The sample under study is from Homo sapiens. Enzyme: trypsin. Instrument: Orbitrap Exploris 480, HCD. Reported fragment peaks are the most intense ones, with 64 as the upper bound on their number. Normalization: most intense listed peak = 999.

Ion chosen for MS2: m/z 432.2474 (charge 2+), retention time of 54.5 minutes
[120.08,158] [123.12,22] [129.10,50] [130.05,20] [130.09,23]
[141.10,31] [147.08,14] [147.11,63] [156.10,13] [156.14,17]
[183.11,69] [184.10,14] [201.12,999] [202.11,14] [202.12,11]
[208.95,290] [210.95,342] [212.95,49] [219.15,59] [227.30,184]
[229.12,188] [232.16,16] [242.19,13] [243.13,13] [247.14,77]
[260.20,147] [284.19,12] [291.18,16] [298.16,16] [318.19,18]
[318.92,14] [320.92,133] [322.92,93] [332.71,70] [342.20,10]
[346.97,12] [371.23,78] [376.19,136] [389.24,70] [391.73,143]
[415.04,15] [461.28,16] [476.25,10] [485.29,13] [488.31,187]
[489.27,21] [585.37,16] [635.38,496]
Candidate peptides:
- DLFVELK [high]
Chemical formula: C41H66N8O12
Theoretical neutral mass: 862.4800 Da
Precursor mass error: +0.3 ppm
Intensity explained: 62%
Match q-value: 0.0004
From protein: Glypican-4 (GPC4, O75487)
Species: Homo sapiens
Order not fixed by the main ion series: D1-L2
What each peak is: 147.11 = y1+, 260.20 = y2+, 389.24 = y3+, 488.31 = y4+, 635.38 = y5+, 318.19 = y5++, 229.12 = b2+, 376.19 = b3+, 129.10 = y1-H2O+, 130.09 = y1-NH3+, 242.19 = y2-H2O+, 371.23 = y3-H2O+, 201.12 = a2+, 219.15 = int FV-CO, 243.13 = int EL, 247.14 = int FV, 342.20 = int VEL, 489.27 = int LFVE, 120.08 = imm. F